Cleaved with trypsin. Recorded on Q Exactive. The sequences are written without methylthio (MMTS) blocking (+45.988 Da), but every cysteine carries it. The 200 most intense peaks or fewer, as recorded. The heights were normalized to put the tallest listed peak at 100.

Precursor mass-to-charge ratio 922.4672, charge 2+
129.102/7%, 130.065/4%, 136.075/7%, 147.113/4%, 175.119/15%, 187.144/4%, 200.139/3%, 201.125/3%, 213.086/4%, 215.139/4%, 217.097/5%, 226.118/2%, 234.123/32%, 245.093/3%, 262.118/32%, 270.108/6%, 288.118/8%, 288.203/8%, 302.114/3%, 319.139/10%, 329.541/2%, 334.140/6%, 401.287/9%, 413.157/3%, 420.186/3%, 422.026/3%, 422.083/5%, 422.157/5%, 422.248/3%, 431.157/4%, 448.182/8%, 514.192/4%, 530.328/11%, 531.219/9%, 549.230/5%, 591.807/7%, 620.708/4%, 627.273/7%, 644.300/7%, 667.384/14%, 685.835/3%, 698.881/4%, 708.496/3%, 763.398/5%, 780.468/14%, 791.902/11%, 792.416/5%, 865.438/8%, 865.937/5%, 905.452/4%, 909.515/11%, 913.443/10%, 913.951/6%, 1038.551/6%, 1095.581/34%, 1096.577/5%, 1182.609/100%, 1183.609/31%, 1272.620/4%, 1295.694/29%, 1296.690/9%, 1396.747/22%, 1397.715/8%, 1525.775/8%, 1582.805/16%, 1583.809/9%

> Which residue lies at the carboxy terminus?
That is arginine (R).

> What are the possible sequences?
1. NFGETISGEELHEILR, 99%

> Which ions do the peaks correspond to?
175.119 y1 +R, 288.203 y2 +L, 401.287 y3 +I, 530.328 y4 +E, 667.384 y5 +H, 780.468 y6 +L, 909.515 y7 +E, 1038.551 y8 +E, 1095.581 y9 +G, 1182.609 y10 +S, 591.807 y10++, 1295.694 y11 +I, 1396.747 y12 +T, 698.881 y12++, 1525.775 y13 +E, 763.398 y13++, 1582.805 y14 +G, 791.902 y14++, 865.438 y15++ +F, 262.118 b2 +NF, 319.139 b3 +G, 448.182 b4 +E, 549.230 b5 +T, 245.093 b2-NH3, 302.114 b3-NH3, 431.157 b4-NH3, 531.219 b5-H2O, 644.300 b6-H2O, 234.123 a2, 420.186 a4, 187.144 internal TI-CO, 201.125 internal IS, 215.139 internal TI, 270.108 internal GET-H2O, 288.118 internal GET, 334.140 internal FGE, 865.937 y15++ isotope, 1096.577 y9 isotope, 1183.609 y10 isotope, 1296.690 y11 isotope, 1583.809 y14 isotope

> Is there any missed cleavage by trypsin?
Missed cleavages: none.